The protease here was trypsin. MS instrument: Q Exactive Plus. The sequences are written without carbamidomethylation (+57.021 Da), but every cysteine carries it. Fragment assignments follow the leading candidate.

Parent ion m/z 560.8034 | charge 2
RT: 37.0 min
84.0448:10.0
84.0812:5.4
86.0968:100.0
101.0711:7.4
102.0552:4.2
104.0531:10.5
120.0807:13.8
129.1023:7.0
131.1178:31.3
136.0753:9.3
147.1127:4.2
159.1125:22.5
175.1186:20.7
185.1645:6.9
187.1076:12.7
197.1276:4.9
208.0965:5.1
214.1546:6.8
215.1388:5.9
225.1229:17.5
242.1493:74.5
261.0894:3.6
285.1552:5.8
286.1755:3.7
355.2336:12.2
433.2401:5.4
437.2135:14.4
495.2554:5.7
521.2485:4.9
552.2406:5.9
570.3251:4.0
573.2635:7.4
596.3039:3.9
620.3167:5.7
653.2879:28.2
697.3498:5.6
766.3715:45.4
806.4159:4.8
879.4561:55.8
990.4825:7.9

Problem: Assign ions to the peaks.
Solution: [(84.0448, "immonium Q-NH3"), (86.0968, "immonium L/I"), (101.0711, "immonium Q"), (120.0807, "immonium F"), (175.1186, "y1"), (197.1276, "internal IT-H2O"), (214.1546, "a2"), (215.1388, "internal IT"), (225.1229, "b2-NH3"), (242.1493, "b2"), (355.2336, "b3"), (437.2135, "y3"), (495.2554, "y8-H2O++"), (552.2406, "y4"), (653.2879, "y5"), (766.3715, "y6"), (879.4561, "y7"), (990.4825, "y8-NH3")]

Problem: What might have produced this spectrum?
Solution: LQIITDFDR - 99%
Probably mixed in: SVVVNAVQLATYSQAK, 3+, precursor 559.98. Ions: y1 147.1127, b2 187.1076, b3 286.1755, y4 433.2401, b6 570.3251, y5 596.3039, y6 697.3498